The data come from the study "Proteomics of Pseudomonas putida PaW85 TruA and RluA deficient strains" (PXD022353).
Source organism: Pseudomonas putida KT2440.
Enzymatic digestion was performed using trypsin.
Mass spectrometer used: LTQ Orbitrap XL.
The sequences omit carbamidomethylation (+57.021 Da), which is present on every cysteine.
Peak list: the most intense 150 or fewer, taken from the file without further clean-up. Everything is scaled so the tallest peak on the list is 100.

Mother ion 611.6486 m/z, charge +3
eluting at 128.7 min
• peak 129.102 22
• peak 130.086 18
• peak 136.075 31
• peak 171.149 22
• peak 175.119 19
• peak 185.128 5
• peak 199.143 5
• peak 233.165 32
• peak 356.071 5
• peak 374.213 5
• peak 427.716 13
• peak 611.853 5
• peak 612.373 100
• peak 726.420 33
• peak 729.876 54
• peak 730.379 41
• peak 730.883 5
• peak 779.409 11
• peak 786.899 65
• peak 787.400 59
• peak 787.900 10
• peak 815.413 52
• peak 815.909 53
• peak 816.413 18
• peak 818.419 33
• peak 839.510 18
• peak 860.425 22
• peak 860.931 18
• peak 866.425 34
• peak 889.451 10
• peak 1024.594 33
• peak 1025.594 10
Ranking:
* LFNGRHELSSGFEALR 90%
Chemical formula: C81H125N25O24
Calculated mass: 1831.9329 Da
Error: -4.9 ppm
Share of listed intensity explained: 45%
Bond coverage: 7 of 15
Protein's organism: Pseudomonas putida
Fragment matches: 175.119 [y1] | 779.409 [y7] | 866.425 [y8] | 729.876 [y13^2] | 786.899 [y14^2] | 860.425 [y15^2] | 427.716 [b7^2] | 233.165 [a2] | 185.128 [internal AL] | 730.379 [y13^2 13C] | 730.883 [y13^2 13C2] | 787.400 [y14^2 13C] | 787.900 [y14^2 13C2] | 860.931 [y15^2 13C]